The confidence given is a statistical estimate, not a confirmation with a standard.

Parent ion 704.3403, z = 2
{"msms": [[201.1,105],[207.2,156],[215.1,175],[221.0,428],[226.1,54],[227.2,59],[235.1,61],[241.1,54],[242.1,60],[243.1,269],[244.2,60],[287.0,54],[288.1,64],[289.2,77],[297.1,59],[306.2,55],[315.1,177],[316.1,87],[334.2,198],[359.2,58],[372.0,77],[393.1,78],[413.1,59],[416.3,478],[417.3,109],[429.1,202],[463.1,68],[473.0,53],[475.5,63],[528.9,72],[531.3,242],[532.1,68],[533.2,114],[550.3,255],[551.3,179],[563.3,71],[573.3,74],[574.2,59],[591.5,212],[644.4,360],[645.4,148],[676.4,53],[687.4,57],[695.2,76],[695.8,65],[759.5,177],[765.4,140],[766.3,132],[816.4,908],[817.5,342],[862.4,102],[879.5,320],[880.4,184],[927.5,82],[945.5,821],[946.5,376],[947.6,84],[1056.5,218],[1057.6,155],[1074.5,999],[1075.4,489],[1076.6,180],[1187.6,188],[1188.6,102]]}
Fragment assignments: y2 288.1, y3 359.2, y4 416.3, y5 531.3, y6 644.4, y7 759.5, y8 816.4, y9 945.5, y10 1074.5, y11 1187.6, b2 221.0, b3 334.2, b4 463.1, y9-H2O 927.5, y10-H2O 1056.5, y10-H2O^2 528.9, a3 306.2, y4 M+1 417.3, y5 M+1 532.1, y6 M+1 645.4, y8 M+1 817.5, y9 M+1 946.5, y10-H2O M+1 1057.6, y10 M+1 1075.4, y11 M+1 1188.6
Top hit: GYIEEGDLDGALR, 99%
Mods: none
Monoisotopic mass: 1406.6678 Da
Intensity explained: 62%
Backbone bonds with an ion: 10 of 12
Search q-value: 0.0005
Neutral mass: 1406.666 Da

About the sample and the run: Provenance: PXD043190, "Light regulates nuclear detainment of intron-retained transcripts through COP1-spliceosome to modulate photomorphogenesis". Organism(s): Arabidopsis thaliana. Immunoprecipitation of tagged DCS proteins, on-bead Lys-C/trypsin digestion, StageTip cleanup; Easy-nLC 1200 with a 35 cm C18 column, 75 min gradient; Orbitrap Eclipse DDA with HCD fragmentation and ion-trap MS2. Sample details: genotype: DCS5 overexpression (YFP tag); treatment: immunoprecipitation bait DCS5 (YFP tag). Digestion: trypsin. The fragmentation method was HCD. Expect fragment mass errors of up to 0.5 m/z.